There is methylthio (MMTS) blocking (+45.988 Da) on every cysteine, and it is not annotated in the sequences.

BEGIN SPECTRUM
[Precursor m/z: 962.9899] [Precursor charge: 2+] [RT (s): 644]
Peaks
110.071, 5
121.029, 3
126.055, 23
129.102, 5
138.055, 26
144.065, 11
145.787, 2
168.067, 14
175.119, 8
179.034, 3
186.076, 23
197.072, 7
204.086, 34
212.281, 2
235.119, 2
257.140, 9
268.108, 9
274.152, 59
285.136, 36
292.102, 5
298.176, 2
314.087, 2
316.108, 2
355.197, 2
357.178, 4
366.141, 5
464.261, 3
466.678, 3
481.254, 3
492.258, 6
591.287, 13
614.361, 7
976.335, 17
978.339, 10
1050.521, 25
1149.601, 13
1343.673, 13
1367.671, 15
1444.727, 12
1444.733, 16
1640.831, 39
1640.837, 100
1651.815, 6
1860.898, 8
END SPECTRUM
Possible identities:
1. FHPVTGHVSEGYPKDVR	very high
Chemical formula: C87H129N25O25
Error: +3.2 ppm
Explained intensity: 41%
Bond coverage: 8 of 16
Precursor neutral mass: 1923.965 Da
Order not shown by the fragments: F1-H2, P3-V4, G6-H7, S9-Y12, P13-D15
Interpreted peaks:
* 110.07 = imm H
* 175.12 = y(1)
* 257.14 = a(2)
* 285.14 = b(2)
* 298.18 = internal-PVT
* 355.20 = internal-PVTG
* 481.25 = b(4)
* 492.26 = internal-PVTGH
* 614.36 = y(5)
* 1050.52 = y(9)
* 1149.60 = y(10)
* 1343.67 = y(12)
* 1444.73 = y(13)
* 1640.84 = y(15)
* 1651.82 = b(15)

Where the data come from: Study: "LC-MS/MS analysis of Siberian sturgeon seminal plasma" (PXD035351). Sample species: Acipenser baerii. Conditions of this sample: material: seminal plasma; treatment: LH-RH injection. Digestion was done with trypsin. Analysis was carried out on Orbitrap Exploris 480.